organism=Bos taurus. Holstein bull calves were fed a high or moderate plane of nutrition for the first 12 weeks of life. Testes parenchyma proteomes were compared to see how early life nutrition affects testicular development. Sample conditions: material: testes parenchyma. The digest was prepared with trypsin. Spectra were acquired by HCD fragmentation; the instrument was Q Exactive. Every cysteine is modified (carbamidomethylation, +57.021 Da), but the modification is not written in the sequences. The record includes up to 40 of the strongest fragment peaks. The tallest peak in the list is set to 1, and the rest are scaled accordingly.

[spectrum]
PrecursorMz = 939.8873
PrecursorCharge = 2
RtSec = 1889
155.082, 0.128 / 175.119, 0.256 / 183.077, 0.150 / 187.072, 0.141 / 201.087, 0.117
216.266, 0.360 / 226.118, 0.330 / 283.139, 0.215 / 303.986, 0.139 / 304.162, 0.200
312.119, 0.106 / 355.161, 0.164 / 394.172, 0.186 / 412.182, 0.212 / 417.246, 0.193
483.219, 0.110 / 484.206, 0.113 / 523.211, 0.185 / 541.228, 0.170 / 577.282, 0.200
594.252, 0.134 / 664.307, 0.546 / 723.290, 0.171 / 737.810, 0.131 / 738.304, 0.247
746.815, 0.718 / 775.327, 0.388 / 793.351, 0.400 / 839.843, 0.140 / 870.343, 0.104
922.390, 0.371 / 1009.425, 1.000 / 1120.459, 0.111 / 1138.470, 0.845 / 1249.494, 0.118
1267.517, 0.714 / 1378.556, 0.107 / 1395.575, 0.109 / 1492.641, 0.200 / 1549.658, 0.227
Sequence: EAEGPQEESEESCLER - 99%
Modified residues: only the fixed ones | Matched intensity: 89% | Source protein: 17S U2 SnRNP complex component HTATSF1 (HTATSF1, A0A3Q1ML81) | Protein positions: 457-472 | Species: Bos taurus | Order not shown by the fragments: E1-A2
Interpreted peaks:
155.082: internal GP
175.119: y(1)
183.077: b(2)-18
187.072: internal EG
201.087: b(2)
226.118: internal PQ
283.139: internal GPQ
304.162: y(2)
312.119: b(3)-18
355.161: internal PQE
412.182: internal EGPQ
417.246: y(3)
484.206: b(5)
577.282: y(4)
594.252: b(6)-18
664.307: y(5)
723.290: b(7)-18
737.810: y(12)-18^2+
738.304: y(12)-17^2+
746.815: y(12)^2+
775.327: y(13)^2+
793.351: y(6)
839.843: y(14)^2+
870.343: b(8)
922.390: y(7)
1009.425: y(8)
1120.459: y(9)-18
1138.470: y(9)
1249.494: y(10)-18
1267.517: y(10)
1378.556: y(11)-17
1395.575: y(11)
1492.641: y(12)
1549.658: y(13)